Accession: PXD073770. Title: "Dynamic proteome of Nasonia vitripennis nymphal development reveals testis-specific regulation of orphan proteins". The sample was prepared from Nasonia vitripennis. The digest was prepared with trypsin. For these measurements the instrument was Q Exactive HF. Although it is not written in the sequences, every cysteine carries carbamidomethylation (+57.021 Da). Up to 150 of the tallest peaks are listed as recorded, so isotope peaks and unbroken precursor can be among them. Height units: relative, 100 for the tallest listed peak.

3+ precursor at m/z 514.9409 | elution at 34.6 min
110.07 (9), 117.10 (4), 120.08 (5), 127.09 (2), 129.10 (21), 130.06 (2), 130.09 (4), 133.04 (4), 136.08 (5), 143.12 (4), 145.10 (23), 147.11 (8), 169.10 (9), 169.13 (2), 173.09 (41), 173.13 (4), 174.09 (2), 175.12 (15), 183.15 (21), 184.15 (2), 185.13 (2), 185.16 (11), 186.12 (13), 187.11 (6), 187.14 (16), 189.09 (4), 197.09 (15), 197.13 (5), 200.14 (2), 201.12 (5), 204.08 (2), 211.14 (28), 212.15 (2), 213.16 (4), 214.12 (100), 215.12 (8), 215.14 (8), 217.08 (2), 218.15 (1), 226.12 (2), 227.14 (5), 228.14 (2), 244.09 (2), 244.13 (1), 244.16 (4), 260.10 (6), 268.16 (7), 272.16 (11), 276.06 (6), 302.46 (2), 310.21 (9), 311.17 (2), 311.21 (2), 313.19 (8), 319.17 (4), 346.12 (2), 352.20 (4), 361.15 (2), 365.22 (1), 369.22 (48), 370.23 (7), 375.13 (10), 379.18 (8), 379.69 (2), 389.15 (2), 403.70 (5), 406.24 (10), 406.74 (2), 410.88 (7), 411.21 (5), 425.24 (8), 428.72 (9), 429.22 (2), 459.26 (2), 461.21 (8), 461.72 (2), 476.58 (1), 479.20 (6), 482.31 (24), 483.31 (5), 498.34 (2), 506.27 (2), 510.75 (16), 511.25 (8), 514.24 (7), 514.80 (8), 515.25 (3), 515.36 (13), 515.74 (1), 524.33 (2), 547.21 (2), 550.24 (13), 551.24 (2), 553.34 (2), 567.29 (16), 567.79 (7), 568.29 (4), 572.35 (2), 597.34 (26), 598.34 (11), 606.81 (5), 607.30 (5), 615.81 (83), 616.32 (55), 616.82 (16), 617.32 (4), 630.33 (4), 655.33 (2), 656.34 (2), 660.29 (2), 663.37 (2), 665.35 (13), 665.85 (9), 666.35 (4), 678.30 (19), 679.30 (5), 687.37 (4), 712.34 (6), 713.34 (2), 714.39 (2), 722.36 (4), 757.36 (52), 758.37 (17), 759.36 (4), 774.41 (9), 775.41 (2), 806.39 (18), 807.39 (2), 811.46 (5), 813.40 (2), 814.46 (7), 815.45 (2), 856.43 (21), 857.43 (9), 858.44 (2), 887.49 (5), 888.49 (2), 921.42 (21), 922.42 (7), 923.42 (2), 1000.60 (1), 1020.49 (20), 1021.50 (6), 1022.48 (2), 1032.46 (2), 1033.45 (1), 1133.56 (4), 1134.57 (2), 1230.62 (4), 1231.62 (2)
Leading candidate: VNVPLVDKQACGSR
Reliability: 99%
Next best: none
Formula: C64H111N21O21S; Calculated monoisotopic mass: 1541.7984 Da; Precursor mass error: +1.6 ppm; Cleavages seen: 11 of 13; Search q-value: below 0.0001; Precursor neutral mass: 1541.801 Da
Peak annotations: 133.04 [imm(C(cam))] | 169.13 [int. VP-CO] | 175.12 [y1+] | 183.15 [int. PL-CO] | 184.15 [int. PL-CO isotope] | 185.16 [int. LV-CO] | 186.12 [a2+] | 197.09 [b2-NH3+] | 197.13 [int. VP] | 211.14 [int. PL] | 212.15 [int. PL isotope] | 213.16 [int. LV] | 214.12 [b2+] | 215.12 [b2+ isotope] | 244.13 [int. DK] | 310.21 [int. VPL] | 311.17 [int. NVP] | 313.19 [b3+] | 319.17 [y3+] | 403.70 [y7++] | 410.88 [y11+++] | 411.21 [y11+++ isotope] | 425.24 [int. PLVD] | 461.21 [y8++] | 461.72 [y8++ isotope] | 479.20 [y4+] | 510.75 [y9++] | 511.25 [y9++ isotope] | 550.24 [y5+] | 567.29 [y10++] | 567.79 [y10++ isotope] | 568.29 [y10++ 2nd isotope] | 606.81 [y11-H2O++] | 607.30 [y11-NH3++] | 615.81 [y11++] | 616.32 [y11++ isotope] | 616.82 [y11++ 2nd isotope] | 617.32 [y11++ 3rd isotope] | 656.34 [y12-H2O++] | 660.29 [y6-H2O+] | 665.35 [y12++] | 665.85 [y12++ isotope] | 666.35 [y12++ 2nd isotope] | 678.30 [y6+] | 679.30 [y6+ isotope] | 806.39 [y7+] | 807.39 [y7+ isotope] | 921.42 [y8+] | 922.42 [y8+ isotope] | 1020.49 [y9+] | 1133.56 [y10+] | 1134.57 [y10+ isotope] | 1230.62 [y11+] | 1231.62 [y11+ isotope]
Looks chimeric with: TAVCDIPPR, 2+, precursor 514.76. Ions: 173.09 [b2+] | 272.16 [b3+] | 369.22 [y3+] | 482.31 [y4+] | 547.21 [b5+] | 597.34 [y5+] | 757.36 [y6+] | 856.43 [y7+]